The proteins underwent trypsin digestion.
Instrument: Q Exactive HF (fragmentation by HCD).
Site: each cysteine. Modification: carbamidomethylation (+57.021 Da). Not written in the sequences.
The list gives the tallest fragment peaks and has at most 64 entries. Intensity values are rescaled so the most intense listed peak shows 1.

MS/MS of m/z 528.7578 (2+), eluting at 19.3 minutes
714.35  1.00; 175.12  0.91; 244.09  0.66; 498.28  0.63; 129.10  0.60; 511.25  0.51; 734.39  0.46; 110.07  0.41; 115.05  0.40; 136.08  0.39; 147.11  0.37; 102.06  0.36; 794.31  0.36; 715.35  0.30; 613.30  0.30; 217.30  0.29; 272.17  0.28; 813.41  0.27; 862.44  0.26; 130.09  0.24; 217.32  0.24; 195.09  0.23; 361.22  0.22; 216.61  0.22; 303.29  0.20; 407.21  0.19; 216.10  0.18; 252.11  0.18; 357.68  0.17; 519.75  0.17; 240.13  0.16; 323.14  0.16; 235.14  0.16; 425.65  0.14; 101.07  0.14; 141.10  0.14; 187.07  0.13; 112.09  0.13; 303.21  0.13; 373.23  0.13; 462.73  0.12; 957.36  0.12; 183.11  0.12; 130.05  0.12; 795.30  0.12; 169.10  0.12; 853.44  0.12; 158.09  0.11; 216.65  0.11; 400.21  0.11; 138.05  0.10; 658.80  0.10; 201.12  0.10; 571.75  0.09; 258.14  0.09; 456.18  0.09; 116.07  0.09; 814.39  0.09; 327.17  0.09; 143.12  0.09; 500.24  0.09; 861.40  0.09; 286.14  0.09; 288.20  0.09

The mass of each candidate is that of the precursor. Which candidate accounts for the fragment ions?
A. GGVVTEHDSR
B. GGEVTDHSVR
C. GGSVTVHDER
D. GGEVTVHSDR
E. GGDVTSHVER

Which one? B, GGEVTDHSVR. Number of matched b and y ions: 3 for A, 11 for B, 3 for C, 9 for D and 3 for E.

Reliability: near certain, 99%
Identified fragments:
175.12	y1
361.22	y3
498.28	y4
613.30	y5
714.35	y6
357.68	y6(2+)
813.41	y7
407.21	y7(2+)
500.24	y9(2+)
115.05	b2
244.09	b3
158.09	y1-NH3
462.73	y8-H2O(2+)
216.10	a3
519.75	prec-H2O(2+)
102.06	immonium E
110.07	immonium H
112.09	immonium R-NH3